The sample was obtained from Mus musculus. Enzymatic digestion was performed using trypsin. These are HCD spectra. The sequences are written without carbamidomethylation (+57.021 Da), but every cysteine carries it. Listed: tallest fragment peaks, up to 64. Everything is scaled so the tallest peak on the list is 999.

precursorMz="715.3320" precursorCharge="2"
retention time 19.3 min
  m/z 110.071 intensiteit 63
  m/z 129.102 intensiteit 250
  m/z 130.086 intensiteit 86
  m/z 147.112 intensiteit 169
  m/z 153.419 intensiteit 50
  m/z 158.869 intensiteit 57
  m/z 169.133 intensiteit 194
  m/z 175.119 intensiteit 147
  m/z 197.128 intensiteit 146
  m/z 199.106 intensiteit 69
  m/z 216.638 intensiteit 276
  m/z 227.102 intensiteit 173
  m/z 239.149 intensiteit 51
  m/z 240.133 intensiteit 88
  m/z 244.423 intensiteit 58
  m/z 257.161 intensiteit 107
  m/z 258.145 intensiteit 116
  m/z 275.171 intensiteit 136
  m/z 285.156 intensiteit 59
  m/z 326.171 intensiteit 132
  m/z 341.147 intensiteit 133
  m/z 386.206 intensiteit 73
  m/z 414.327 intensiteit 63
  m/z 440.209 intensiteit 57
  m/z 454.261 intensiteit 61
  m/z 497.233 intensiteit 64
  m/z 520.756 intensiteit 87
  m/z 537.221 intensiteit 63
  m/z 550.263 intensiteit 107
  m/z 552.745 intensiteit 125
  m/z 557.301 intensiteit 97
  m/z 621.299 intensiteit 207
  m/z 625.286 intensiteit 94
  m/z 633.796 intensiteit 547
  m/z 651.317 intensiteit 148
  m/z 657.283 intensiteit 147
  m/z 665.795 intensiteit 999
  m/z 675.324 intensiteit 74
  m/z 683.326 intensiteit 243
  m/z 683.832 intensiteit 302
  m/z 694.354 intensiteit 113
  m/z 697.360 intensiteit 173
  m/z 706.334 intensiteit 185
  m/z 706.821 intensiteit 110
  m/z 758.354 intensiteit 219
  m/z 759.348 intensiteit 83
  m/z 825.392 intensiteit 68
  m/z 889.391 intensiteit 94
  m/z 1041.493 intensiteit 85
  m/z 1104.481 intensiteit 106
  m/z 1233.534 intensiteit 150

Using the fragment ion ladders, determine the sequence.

At charge 2+, a precursor m/z of 715.3320 gives a neutral mass of 1428.649 Da.

y series, read from the C-terminus, beginning at water plus a proton (19.018):
y1 147.112: +128.094 = K
y2 275.171: +128.059 = Q
y4 550.263: +275.092 = a gap consistent with M(+15.99) + Q
y5 621.299: +71.036 = A
y6 758.354: +137.055 = H
y7 889.391: +131.037 = M
y9 1104.481: +215.090 = a gap consistent with N + T, or Q + S
y10 1233.534: +129.053 = E
Between the last y ion and the whole peptide (MH+): 196.12 = a gap consistent with P + V

b ladder, starting at 1.007 for a proton, read from the N-terminus:
b2 197.128: +196.121 = a gap consistent with P + V
b3 326.171: +129.043 = E
b4 440.209: +114.038 = N

Across the two ladders, b 440.209 to the complement of y 889.391: 101.06 = T

Together the steps give <gap 196.121>ENTMHA<gap 275.092>QK, with each open stretch written as its mass.

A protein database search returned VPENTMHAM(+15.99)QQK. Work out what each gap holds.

- VP: calculated 196.121, observed 196.121
- M(+15.99)Q: calculated 275.094, observed 275.092
Whole peptide: calculated 1428.649 Da, measured 1428.649.

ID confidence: 99%
Peaks accounted for:
147.112,y1 +K
275.171,y2 +Q
550.263,y4 +M(+15.99)Q
621.299,y5 +A
758.354,y6 +H
889.391,y7 +M
1104.481,y9 +NT
552.745,y9²⁺
1233.534,y10 +E
665.795,y11²⁺ +P
197.128,b2 +VP
326.171,b3 +E
440.209,b4 +N
129.102,y1-H2O
130.086,y1-NH3
257.161,y2-H2O
258.145,y2-NH3
386.206,y3-NH3
557.301,y5-CH4SO
694.354,y6-CH4SO
633.796,y11-CH4SO²⁺
657.283,y11-NH3²⁺
169.133,a2
683.326,p-CH4SO²⁺
706.334,p-H2O²⁺
706.821,p-NH3²⁺
199.106,internal PE-CO
227.102,internal PE
341.147,internal PEN
110.071,imm H
683.832,p-CH4SO²⁺ isotope